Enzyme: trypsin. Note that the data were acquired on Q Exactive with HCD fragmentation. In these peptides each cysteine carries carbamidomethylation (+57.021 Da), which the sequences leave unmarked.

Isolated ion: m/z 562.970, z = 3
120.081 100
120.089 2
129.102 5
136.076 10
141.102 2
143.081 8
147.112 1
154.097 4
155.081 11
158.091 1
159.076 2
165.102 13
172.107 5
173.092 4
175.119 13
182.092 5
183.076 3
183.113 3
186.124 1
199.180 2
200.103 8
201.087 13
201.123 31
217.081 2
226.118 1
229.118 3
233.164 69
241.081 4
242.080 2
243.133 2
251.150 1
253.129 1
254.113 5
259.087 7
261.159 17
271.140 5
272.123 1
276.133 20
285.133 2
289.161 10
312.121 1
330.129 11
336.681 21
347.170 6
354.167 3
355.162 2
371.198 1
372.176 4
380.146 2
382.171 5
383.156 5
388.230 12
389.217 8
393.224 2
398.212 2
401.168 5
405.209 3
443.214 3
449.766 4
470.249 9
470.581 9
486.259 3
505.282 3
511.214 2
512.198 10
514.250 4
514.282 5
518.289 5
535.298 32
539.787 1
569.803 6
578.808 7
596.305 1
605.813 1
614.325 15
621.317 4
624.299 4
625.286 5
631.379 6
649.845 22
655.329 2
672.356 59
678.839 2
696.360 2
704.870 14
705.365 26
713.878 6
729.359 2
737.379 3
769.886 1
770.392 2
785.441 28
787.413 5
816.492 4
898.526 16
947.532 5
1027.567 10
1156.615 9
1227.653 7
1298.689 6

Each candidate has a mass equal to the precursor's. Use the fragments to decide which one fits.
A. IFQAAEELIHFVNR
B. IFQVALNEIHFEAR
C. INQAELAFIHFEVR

IFQAAEELIHFVNR, listed as A. Matched b and y ions: 22 for A, 7 for B and 2 for C.

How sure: 99%
Peak identities: 120.08 = F immonium; 143.08 = internal AA; 158.09 = y1-NH3; 172.11 = internal QA-CO; 173.09 = internal AE-CO; 175.12 = y1; 183.08 = internal AE-H2O; 200.10 = internal QA; 201.09 = internal AE; 233.16 = a2; 243.13 = internal EL; 251.15 = internal IH; 254.11 = internal AAE-H2O; 261.16 = b2; 271.14 = internal QAA; 272.12 = internal AAE; 276.13 = internal FQ; 285.13 = internal HF; 289.16 = y2; 312.12 = internal AEE-H2O; 330.13 = internal AEE; 336.68 = y5 2+; 347.17 = internal FQA; 354.17 = internal EEL-H2O; 372.18 = internal EEL; 388.23 = y3; 389.22 = b3; 393.22 = y6 2+; 401.17 = internal AAEE; 443.21 = internal AEEL; 449.77 = y7 2+; 505.28 = y8-H2O 2+; 514.28 = y8 2+; 535.30 = y4; 569.80 = y9-H2O 2+; 578.81 = y9 2+; 605.81 = y10-NH3 2+; 614.33 = y10 2+; 649.85 = y11 2+; 655.33 = y5-NH3; 672.36 = y5; 704.87 = y12-H2O 2+; 705.37 = y12-NH3 2+; 713.88 = y12 2+; 785.44 = y6; 787.41 = y13 2+; 898.53 = y7; 1027.57 = y8; 1156.62 = y9; 1227.65 = y10; 1298.69 = y11